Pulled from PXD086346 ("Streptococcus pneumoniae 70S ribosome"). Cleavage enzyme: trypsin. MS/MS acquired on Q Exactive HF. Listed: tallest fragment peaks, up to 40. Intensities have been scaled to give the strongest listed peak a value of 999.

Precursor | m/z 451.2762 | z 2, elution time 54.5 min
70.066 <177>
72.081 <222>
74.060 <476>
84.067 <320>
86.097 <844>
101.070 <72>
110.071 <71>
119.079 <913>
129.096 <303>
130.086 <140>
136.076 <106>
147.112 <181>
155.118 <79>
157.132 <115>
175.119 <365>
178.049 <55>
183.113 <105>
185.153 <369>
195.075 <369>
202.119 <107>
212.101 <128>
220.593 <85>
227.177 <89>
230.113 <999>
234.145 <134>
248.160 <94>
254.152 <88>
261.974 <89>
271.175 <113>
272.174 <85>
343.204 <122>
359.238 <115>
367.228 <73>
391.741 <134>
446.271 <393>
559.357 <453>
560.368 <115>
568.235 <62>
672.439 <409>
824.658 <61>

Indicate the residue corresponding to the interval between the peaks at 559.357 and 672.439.
The step is 113.082; leucine or isoleucine (L/I) has residue mass 113.084 and matches it.

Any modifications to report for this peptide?
No, none to report.

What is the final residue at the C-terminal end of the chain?
Arginine, symbol R.

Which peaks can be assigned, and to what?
{"y1": 175.119, "y3": 359.238, "y4": 446.271, "y5": 559.357, "y6": 672.439, "b2": 230.113, "y2-NH3": 271.175, "y7-H2O 2+": 391.741, "b2-H2O": 212.101, "a1": 74.060, "a2": 202.119, "internal-IL": 227.177, "Imm-L/I": 86.097, "Imm-Q": 101.070}

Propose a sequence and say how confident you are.
TQILSALR - very high, 99%

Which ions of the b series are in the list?
b2.